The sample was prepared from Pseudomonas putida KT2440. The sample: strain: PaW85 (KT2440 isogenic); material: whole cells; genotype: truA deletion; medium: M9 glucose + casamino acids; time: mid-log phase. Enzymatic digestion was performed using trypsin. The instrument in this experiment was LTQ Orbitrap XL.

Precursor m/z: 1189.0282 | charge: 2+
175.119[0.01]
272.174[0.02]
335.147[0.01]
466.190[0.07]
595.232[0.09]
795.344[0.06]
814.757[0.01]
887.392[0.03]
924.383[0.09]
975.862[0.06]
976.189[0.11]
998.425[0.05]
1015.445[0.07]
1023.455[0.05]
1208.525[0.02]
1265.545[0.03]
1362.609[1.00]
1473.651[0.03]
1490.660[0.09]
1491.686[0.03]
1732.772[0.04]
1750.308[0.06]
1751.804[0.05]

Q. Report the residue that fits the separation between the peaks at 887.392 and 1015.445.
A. Between the peaks lies a gap of 128.053, matching glutamine (Q), for which the residue mass is 128.059.

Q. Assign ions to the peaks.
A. 175.119 y1 | 335.147 y2 | 466.190 y3 | 595.232 y4 | 795.344 y6 | 924.383 y7 | 1023.455 y8 | 1208.525 y10 | 1265.545 y11 | 1362.609 y12 | 1490.660 y13 | 1732.772 y15 | 887.392 b7 | 1015.445 b8 | 1473.651 y13-NH3 | 998.425 b8-NH3 | 272.174 a2

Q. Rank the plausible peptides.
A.
* WLSEENQQPGGQVESLEMC[+57.0215]R, probability 99%

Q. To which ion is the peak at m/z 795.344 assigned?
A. m/z 795.344 is assigned as y6, that is, the last 6 residues (SLEMCR), charge 1+.

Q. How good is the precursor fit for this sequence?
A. The m/z calculates to 1189.0310, so the error is -2.4 ppm.

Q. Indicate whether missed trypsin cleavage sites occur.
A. Zero missed sites.

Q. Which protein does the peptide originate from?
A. Acetyltransferase, GNAT family (PP_5345, Q88C38), residues 202 to 221.